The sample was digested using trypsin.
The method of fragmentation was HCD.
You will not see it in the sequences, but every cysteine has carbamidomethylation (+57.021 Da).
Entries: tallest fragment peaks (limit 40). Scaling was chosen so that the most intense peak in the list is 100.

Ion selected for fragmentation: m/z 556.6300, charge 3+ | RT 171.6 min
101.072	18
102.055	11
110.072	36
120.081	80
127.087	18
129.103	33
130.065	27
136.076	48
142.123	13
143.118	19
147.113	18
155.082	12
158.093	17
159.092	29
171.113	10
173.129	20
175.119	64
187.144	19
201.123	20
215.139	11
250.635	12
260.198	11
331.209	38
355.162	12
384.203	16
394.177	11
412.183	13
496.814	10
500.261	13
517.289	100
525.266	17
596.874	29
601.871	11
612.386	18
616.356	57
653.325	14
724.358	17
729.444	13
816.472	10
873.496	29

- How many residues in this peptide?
  Residue count: 17.

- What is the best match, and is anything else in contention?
  GPGAELQAAGSLVWGVR
Estimated confidence: probable
Other candidates: n/a

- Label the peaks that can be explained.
  101.072 imm(Q), 102.055 imm(E), 127.087 a2, 155.082 b2, 158.093 y1-NH3, 159.092 imm(W), 173.129 SL-CO internal, 175.119 y1, 201.123 SL internal, 250.635 y4-NH3^2+, 331.209 y3, 355.162 PGAE internal, 412.183 b5, 500.261 y4-NH3, 517.289 y4, 525.266 b6, 616.356 y5, 653.325 b7, 724.358 b8, 729.444 y6, 816.472 y7, 873.496 y8

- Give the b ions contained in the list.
  b2, b5, b6, b7 and b8.

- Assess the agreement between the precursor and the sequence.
  Error -6.5 ppm vs. calculated m/z 556.6336.